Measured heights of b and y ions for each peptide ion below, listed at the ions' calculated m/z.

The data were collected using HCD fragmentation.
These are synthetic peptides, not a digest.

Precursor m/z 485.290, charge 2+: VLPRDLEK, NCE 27
147.113/20% = y1
213.160/21% = b2
276.155/3% = y2
379.214/50% = y6++
389.239/11% = y3
435.756/14% = y7++
581.341/13% = b5
694.425/5% = b6
757.420/100% = y6
823.467/29% = b7
870.504/4% = y7

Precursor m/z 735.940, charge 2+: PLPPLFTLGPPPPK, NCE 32
147.113/2% = y1
211.144/9% = b2
244.166/2% = y2
308.197/3% = b3
341.218/12% = y3
438.271/4% = y4
535.324/5% = y5
582.345/8% = y11++
592.345/5% = y6
630.871/100% = y12++
705.429/2% = y7
806.477/4% = y8
953.545/4% = y9
1066.630/2% = y10
1163.682/8% = y11
1260.735/6% = y12

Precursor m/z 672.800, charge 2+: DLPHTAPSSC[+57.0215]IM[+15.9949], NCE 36
166.053/100% = y1
229.118/6% = b2
279.137/38% = y2
318.161/4% = b6++
326.171/2% = b3
366.687/2% = b7++
410.203/4% = b8++
439.168/4% = y3
453.719/1% = b9++
463.230/10% = b4
526.200/1% = y4
564.278/15% = b5
635.315/27% = b6
710.285/5% = y6
732.367/1% = b7
819.400/4% = b8
906.432/3% = b9
1066.462/9% = b10
1179.546/2% = b11

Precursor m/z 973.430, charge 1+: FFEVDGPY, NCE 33
182.081/2% = y1
279.134/90% = y2
295.144/100% = b2
336.155/33% = y3
424.187/76% = b3
451.182/8% = y4
523.255/4% = b4
550.251/6% = y5
638.282/3% = b5
679.293/2% = y6
695.304/1% = b6

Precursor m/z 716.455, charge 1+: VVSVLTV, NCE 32
199.144/78% = b2
219.134/40% = y2
286.176/100% = b3
332.218/16% = y3
385.245/45% = b4
431.286/2% = y4
498.329/17% = b5
599.376/9% = b6

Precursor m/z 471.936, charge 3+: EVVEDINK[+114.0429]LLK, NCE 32
147.113/84% = y1
229.118/83% = b2
260.197/61% = y2
308.213/5% = y4++
328.187/5% = b3
365.235/4% = y5++
373.281/45% = y3
421.777/10% = y6++
457.229/6% = b4
479.290/8% = y7++
543.811/16% = y8++
572.256/6% = b5
593.346/13% = y9++
615.419/43% = y4
729.462/100% = y5
842.546/29% = y6
957.573/80% = y7
1086.615/36% = y8